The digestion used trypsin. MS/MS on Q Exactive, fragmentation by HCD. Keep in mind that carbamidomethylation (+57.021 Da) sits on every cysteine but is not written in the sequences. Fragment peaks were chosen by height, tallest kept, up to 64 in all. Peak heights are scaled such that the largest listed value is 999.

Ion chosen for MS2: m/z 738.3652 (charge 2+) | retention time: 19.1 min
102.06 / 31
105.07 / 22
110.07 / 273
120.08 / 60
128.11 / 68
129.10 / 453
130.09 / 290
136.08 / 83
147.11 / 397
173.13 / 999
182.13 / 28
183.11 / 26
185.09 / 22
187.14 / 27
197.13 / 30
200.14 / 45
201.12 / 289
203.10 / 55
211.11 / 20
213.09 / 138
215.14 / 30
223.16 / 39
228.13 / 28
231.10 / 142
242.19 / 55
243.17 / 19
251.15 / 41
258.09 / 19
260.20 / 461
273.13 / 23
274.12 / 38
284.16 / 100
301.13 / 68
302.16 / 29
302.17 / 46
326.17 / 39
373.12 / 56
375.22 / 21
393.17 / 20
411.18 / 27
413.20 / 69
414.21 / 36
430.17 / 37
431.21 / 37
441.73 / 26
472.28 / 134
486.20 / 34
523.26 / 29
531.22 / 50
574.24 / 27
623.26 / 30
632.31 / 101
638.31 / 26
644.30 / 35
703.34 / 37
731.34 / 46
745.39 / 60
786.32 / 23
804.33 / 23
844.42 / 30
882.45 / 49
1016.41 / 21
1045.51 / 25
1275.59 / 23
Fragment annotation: {"y1": 147.11, "y2": 260.20, "y3": 375.22, "y4": 472.28, "y5": 632.31, "y6": 745.39, "y7": 882.45, "y7++": 441.73, "y8": 1045.51, "y8++": 523.26, "y10": 1275.59, "y10++": 638.31, "b2": 201.12, "b3": 302.17, "b4": 431.21, "b6": 731.34, "b7": 844.42, "y1-H2O": 129.10, "y1-NH3": 130.09, "y2-H2O": 242.19, "y2-NH3": 243.17, "b2-H2O": 183.11, "b3-H2O": 284.16, "b4-H2O": 413.20, "a2": 173.13, "a6": 703.34, "int(PD-CO)": 185.09, "int(LT-CO)": 187.14, "int(LT-H2O)": 197.13, "int(TE-CO)": 203.10, "int(PD)": 213.09, "int(LT)": 215.14, "int(HI-CO)": 223.16, "int(TE)": 231.10, "int(HI)": 251.15, "int(CP)": 258.09, "int(YH-CO)": 273.13, "int(IC)": 274.12, "int(YH)": 301.13, "int(PDL)": 326.17, "int(CPD)": 373.12, "int(HIC)": 411.18, "int(YHI)": 414.21, "int(EYH)": 430.17, "int(ICPD)": 486.20, "int(TEYH)": 531.22, "int(YHIC)": 574.24, "Imm-E": 102.06, "Imm-H": 110.07, "Imm-Y": 136.08}
Candidate peptides:
#1 SLTEYHICPDLK 0.50
#2 SITEYHICPDLK 0.50
Measured neutral mass: 1474.716 Da